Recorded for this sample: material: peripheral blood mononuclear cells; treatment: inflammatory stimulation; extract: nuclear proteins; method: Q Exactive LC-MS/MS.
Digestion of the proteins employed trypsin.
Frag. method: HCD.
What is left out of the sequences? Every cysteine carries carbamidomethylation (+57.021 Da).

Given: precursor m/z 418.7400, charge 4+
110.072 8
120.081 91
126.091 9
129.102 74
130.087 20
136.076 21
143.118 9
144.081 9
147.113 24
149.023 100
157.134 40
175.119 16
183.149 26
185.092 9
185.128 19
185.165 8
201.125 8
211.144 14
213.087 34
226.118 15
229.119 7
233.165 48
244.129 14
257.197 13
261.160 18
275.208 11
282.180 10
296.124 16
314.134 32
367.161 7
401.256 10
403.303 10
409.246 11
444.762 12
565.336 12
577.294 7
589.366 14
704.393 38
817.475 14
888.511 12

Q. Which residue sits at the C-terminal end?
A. Lysine, K.

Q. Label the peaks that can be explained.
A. 147.113 is y1 +K, 275.208 is y2 +K, 403.303 is y3 +K, 589.366 is y5 +AN(deam), 704.393 is y6 +D, 817.475 is y7 +L, 409.246 is y7++, 888.511 is y8 +A, 444.762 is y8++, 261.160 is b2 +LF, 129.102 is y1-H2O, 130.087 is y1-NH3, 257.197 is y2-H2O, 233.165 is a2, 282.180 is int PLA, 296.124 is int PDT-H2O, 314.134 is int PDT, 120.081 is F immonium

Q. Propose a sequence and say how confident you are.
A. LFPDTPLALDAN(deam)KKK
Reliability: secure, 99%

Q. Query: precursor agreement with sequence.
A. The computed m/z is 418.7384; the error is therefore +3.9 ppm.

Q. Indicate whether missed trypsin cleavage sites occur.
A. 2, C-terminal to K13 and K14.

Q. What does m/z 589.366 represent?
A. m/z 589.366 is y5: the last 5 residues (ANKKK), charge 1+.

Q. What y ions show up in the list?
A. y1, y2, y3, y5, y6, y7 and y8.